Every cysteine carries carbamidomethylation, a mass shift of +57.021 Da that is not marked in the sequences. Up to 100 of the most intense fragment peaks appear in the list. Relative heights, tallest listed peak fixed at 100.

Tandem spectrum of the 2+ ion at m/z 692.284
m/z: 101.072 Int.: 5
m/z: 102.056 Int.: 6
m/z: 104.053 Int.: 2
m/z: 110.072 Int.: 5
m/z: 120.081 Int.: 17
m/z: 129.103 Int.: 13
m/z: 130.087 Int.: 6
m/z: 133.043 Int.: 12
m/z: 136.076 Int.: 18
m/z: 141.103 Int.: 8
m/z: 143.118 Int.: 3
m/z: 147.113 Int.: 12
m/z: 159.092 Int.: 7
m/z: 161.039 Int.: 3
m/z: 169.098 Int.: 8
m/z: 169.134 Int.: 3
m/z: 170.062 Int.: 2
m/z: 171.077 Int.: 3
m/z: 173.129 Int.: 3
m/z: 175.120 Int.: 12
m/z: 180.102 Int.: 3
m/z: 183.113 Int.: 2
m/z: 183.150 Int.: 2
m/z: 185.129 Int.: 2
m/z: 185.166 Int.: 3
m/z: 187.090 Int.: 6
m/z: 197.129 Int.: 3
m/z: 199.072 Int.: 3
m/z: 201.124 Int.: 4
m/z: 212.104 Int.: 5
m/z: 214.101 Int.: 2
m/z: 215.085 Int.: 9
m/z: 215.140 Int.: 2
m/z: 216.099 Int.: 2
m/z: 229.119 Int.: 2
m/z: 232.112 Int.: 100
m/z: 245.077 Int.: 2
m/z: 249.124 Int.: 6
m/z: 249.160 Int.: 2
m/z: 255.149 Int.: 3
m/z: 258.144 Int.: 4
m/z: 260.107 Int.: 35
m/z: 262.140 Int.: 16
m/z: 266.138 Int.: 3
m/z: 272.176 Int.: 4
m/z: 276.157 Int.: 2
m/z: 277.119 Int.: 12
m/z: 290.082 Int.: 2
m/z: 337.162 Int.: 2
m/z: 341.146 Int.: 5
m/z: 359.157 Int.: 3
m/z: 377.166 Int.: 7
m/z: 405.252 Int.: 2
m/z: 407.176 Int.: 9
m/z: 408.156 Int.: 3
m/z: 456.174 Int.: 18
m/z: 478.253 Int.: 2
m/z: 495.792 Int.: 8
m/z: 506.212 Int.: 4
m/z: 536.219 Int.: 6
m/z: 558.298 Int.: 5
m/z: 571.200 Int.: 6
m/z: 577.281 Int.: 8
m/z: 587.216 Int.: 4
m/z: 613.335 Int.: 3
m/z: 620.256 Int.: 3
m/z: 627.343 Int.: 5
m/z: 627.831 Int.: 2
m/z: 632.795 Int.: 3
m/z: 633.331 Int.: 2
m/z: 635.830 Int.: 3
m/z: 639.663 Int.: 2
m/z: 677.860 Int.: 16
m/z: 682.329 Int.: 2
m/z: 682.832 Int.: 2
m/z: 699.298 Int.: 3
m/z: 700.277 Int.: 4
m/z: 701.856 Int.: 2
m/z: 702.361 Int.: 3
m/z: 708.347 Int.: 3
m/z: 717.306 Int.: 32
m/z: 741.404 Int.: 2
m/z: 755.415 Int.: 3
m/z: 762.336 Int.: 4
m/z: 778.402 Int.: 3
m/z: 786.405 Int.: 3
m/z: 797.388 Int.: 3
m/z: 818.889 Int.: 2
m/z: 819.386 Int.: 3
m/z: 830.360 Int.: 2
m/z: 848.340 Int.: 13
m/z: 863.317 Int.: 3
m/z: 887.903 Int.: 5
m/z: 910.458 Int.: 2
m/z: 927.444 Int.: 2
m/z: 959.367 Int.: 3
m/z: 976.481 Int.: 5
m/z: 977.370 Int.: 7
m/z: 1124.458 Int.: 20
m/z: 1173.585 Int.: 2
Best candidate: CVFEMPNEN[Deamidated]DK
Probability correct: 99%
PTMs: deamidation on N9; Calculated monoisotopic mass: 1382.5483 Da; Intensity explained: 57%; Bonds covered: 9 of 10; Protein match: Vesicle-associated membrane protein-associated protein A (VAPA, Q9P0L0); Location: 128-138; Organism: Homo sapiens; Precursor neutral mass: 1382.553 Da
Identified fragments: a2 232.11, b2 260.11, y6 717.31, y9 1124.46, int(PNEN[Deamidated]) 456.17, imm(F) 120.08, y2 262.14, y7 848.34, y1-H2O 129.10, a1 133.04, int(FE) 277.12, y1 147.11, b3 407.18, y3 377.17, int(FE-CO) 249.12, int(PNEN[Deamidated]D) 571.20, imm(E) 102.06, b4 536.22, y1-NH3 130.09, int(PN) 212.10, int(PNE) 341.15, y6-NH3 700.28, y4 506.21, y6-H2O 699.30, y5 620.26, y6^2 359.16, int(EN[Deamidated]) 245.08, imm(M) 104.05

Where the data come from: Sample: Homo sapiens. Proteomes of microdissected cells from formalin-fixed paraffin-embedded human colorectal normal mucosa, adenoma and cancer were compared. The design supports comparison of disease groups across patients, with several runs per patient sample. Recorded for this sample: material: colorectal tissue, microdissected cells (FFPE); clinical group: adenoma. Digestion: trypsin. Which fragmentation method? HCD.